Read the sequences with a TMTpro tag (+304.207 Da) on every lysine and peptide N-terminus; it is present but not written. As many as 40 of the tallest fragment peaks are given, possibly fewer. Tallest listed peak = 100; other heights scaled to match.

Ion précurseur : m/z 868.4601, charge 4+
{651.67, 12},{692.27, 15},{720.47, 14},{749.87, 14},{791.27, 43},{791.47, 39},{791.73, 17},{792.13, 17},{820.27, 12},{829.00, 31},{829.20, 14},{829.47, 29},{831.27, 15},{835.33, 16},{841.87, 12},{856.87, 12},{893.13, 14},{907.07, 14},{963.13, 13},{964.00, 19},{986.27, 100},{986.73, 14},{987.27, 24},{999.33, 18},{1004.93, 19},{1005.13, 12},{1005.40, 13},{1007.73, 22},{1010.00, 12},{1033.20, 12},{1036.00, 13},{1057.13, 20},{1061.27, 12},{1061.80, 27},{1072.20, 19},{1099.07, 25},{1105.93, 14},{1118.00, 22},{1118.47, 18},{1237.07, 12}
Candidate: not identified
Precursor neutral mass: 3469.811 Da

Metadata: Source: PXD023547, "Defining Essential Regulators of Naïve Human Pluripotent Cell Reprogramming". The sample derives from Homo sapiens. Sample conditions: material: pluripotent stem cell chromatin; extract: anti-PCGF3+5 chromatin immunoprecipitation (RIME). The protease here was trypsin. MS2 spectra: CID, acquired on Orbitrap Fusion Lumos. Fragments were measured at unit resolution, so match them within 0.5 m/z.